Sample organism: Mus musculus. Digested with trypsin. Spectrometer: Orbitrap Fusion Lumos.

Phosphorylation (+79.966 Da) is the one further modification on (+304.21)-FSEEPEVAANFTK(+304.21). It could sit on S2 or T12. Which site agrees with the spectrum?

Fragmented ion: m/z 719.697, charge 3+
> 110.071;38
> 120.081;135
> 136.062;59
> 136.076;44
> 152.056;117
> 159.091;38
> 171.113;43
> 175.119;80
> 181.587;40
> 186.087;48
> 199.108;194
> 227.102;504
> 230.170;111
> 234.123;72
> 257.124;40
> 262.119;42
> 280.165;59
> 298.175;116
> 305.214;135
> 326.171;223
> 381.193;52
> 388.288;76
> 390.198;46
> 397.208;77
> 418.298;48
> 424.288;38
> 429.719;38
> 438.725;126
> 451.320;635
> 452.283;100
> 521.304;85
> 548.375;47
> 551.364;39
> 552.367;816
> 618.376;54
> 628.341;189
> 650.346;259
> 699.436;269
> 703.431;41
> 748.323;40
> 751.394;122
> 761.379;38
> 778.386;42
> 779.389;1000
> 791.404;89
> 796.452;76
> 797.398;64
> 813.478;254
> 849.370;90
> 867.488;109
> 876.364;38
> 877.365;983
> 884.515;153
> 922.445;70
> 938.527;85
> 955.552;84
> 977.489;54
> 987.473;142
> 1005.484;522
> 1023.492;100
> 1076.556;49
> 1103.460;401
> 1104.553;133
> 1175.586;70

The site that agrees with y2 at 552.367, b4 at 877.365 and b6 at 1103.460 is S2 and not T12. The position is S2, as in (+304.21)-FS(+79.97)EEPEVAANFTK(+304.21).

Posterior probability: 99%
Explained peaks:
y1	451.320
y2	552.367
y3	699.436
y4	813.478
y5	884.515
y6	955.552
b1	452.283
b3	748.323
b4	877.365
b6	1103.460
y4-NH3	796.452
y5-NH3	867.488
y6-NH3	938.527
b2-H3PO4	521.304
b3-H3PO4	650.346
b4-H3PO4	779.389
b6-H3PO4	1005.484
b7-H3PO4	1104.553
b8-H3PO4	1175.586
a1	424.288
a4	849.370
int VA	171.113
int AN	186.087
int EP-CO	199.108
int EP	227.102
int NF-CO	234.123
int AAN	257.124
int NF	262.119
int PEV	326.171
int PEVA	397.208
F immonium	120.081
whole tag	305.214